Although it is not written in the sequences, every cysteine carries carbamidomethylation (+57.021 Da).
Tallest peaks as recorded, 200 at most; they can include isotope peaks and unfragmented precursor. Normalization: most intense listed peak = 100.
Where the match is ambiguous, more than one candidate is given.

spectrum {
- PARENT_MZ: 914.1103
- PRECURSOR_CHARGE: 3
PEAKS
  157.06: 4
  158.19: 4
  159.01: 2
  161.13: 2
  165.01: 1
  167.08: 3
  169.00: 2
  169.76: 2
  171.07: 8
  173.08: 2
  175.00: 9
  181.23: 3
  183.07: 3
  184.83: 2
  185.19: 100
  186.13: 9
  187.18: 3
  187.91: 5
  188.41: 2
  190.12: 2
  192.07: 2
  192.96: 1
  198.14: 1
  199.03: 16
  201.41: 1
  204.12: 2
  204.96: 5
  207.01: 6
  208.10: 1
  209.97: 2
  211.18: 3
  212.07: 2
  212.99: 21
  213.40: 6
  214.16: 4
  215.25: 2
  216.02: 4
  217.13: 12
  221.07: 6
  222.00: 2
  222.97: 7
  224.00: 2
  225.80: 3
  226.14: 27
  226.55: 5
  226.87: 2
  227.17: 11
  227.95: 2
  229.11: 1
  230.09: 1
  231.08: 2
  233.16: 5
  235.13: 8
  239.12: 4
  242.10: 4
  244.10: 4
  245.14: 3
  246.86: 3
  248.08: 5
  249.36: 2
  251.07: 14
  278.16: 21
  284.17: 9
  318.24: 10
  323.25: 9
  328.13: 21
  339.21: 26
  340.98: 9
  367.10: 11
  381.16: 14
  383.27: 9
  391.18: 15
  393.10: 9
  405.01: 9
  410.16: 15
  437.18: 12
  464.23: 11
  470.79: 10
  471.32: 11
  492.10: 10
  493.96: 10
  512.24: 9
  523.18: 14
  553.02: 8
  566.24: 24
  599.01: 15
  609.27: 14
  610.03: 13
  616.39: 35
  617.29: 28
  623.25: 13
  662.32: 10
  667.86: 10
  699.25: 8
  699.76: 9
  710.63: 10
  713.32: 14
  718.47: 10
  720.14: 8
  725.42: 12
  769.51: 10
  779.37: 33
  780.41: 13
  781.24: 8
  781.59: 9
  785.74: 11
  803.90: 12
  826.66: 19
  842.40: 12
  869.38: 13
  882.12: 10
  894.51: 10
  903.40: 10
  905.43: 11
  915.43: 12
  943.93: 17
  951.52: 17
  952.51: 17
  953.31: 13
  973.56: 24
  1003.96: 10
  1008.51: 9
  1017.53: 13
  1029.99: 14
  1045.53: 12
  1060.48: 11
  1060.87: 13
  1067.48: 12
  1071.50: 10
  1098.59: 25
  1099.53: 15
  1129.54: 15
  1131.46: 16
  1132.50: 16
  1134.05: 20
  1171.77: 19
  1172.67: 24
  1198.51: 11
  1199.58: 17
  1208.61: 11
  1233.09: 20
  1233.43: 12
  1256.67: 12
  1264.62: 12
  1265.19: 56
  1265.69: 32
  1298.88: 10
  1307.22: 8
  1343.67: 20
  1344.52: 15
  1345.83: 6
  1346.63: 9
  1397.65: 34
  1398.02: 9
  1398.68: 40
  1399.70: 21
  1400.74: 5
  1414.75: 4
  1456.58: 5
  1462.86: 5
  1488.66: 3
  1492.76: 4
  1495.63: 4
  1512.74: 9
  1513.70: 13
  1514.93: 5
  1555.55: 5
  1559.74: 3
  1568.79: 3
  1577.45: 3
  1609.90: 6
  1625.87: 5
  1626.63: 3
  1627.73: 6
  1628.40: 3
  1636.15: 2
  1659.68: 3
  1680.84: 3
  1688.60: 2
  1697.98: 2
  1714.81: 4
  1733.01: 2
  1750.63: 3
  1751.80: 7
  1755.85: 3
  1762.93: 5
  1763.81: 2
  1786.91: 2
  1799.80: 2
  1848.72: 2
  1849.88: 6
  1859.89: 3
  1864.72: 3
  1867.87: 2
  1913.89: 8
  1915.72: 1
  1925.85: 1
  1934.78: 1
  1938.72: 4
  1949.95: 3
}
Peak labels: y2+ +MK at 278.16; y3+ +I at 391.18; y5+ +PQ at 616.39; y6+ +Y at 779.37; y7+ +D at 894.51; y8+ +G at 951.52; y9+ +F at 1098.59; y10+ +T at 1199.58; y12+ +PT at 1397.65; y12++ at 699.25; y13+ +D at 1512.74; y14+ +L at 1625.87; y15+ +H at 1762.93; y15++ at 882.12; y17++ +GW at 1003.96; y18++ +L at 1060.48; y21++ +DFM(ox) at 1264.62; b3+ +VLD at 328.13; b11+ at 1343.67; y13-NH3+ at 1495.63; a2+ at 185.19; y6+ M+1 at 780.41; y9+ M+1 at 1099.53; b11+ M+1 at 1344.52; y15+ M+1 at 1763.81
Top candidate: VLDFM(ox)LGWHLDPTTFGDYPQIMK
Probability correct: 0.99
Calculated monoisotopic mass: 2739.3077 Da; Bond coverage: 16 of 22; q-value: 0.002; Order not fixed by the main ion series: V1-L2, F4-M5, G7-W8, P12-T13, P19-Q20, M22-K23

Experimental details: Organism of origin: Arabidopsis thaliana. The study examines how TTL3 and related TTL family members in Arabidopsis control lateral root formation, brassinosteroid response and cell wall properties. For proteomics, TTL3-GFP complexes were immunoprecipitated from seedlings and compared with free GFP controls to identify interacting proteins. Digested with trypsin. Instrument: Orbitrap Fusion. Fragment masses are of low resolution, good to about 0.5 m/z.